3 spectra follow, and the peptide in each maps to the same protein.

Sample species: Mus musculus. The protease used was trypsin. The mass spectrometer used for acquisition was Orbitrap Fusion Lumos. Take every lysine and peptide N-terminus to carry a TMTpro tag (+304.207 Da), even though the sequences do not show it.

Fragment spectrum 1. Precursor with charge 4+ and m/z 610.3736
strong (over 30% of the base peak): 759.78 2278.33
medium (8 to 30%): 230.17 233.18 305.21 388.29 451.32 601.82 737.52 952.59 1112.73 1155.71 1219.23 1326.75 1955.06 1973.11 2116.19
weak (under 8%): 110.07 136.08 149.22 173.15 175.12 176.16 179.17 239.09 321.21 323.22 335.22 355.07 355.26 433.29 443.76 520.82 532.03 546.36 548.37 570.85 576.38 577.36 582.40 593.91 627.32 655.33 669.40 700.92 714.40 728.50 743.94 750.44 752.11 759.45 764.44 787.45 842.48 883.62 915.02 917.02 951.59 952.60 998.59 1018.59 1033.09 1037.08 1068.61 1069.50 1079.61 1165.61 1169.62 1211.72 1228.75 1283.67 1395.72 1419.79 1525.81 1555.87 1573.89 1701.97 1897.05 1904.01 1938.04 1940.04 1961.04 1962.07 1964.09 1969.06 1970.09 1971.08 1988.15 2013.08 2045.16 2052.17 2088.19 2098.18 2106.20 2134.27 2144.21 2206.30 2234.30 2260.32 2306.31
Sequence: KQSSTADTQKK
Probability: 0.99
Ions assigned: 1326.75 = b7, 1112.73 = y4, 451.32 = y1, 305.21 = whole tag, 737.52 = b1, 433.29 = b2^2+, 952.60 = b3, 570.85 = b5^2+, 787.45 = y9^2+, 1701.97 = y10, 1573.89 = y9, 842.48 = y10-H2O^2+, 1988.15 = b10, 743.94 = y8^2+, 1555.87 = b9, 714.40 = b8^2+, 883.62 = y2, 1211.72 = b6

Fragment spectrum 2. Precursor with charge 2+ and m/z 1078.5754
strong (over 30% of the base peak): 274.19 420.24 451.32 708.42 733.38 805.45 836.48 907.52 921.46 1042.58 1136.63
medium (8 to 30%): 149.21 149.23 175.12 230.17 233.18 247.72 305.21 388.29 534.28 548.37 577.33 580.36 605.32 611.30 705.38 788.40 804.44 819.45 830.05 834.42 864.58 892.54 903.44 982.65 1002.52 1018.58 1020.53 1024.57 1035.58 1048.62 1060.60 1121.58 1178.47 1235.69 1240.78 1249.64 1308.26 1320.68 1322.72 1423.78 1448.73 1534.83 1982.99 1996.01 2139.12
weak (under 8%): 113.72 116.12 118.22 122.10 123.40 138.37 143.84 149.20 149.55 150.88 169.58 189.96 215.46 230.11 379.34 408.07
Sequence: DNAQTSVTQAQQEK
Probability: 0.99
Ions assigned: 451.32 = y1, 907.52 = y5, 733.38 = b4, 420.24 = b1, 836.48 = y4, 708.42 = y3, 921.46 = b6, 1136.63 = y7, 580.36 = y2, 534.28 = b2, 1320.68 = b10, 605.32 = b3, 1423.78 = y10, 1002.52 = b7-H2O, 1020.53 = b7, 834.42 = b5, 1249.64 = b9, 1448.73 = b11, 1322.72 = y9, 305.21 = whole tag, 1035.58 = y6, 1121.58 = b8, 903.44 = b6-H2O, 819.45 = y4-NH3, 705.38 = a4, 1235.69 = y8, 577.33 = a3, 230.11 = int QT

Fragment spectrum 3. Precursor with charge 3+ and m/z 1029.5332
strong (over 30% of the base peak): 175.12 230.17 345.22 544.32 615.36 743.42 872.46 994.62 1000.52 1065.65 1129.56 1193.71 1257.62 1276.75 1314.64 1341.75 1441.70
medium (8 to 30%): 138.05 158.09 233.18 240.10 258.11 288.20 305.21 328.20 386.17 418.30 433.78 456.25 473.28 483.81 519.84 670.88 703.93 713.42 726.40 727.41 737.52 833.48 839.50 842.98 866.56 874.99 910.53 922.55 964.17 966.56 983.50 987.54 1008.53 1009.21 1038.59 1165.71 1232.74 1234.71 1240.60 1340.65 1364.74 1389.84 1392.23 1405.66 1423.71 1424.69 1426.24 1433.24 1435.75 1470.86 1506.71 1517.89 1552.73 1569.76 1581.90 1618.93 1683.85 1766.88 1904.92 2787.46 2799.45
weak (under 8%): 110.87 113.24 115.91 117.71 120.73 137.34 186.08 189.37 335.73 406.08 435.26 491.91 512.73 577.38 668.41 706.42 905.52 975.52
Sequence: KEQAQM[Oxidation]LQTM[Oxidation]QEQEQAAQGLR
Probability: 0.99
Ions assigned: 1193.71 = b5, 1276.75 = b6-CH4SO, 1000.52 = y9, 743.42 = y7, 994.62 = b3, 1257.62 = y11, 1441.70 = y13-CH4SO, 175.12 = y1, 1065.65 = b4, 615.36 = y6, 544.32 = y5, 872.46 = y8, 345.22 = y3, 1129.56 = y10, 1240.60 = y11-NH3, 1340.65 = y12-CH4SO, 727.41 = b7^2+, 1569.76 = y14-CH4SO, 670.88 = b6^2+, 433.78 = b2^2+, 473.28 = y4, 1389.84 = b7-CH4SO, 1517.89 = b8-CH4SO, 305.21 = whole tag, 737.52 = b1, 1165.71 = a5, 258.11 = int EQ, 983.50 = y9-NH3, 456.25 = y4-NH3, 1581.90 = b8, 328.20 = y3-NH3, 158.09 = y1-NH3, 726.40 = y7-NH3, 866.56 = b2, 288.20 = y2, 240.10 = int EQ-H2O, 1618.93 = b9-CH4SO, 386.17 = int QEQ

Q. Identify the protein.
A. Nuclear mitotic apparatus protein 1 (Numa1, E9Q7G0).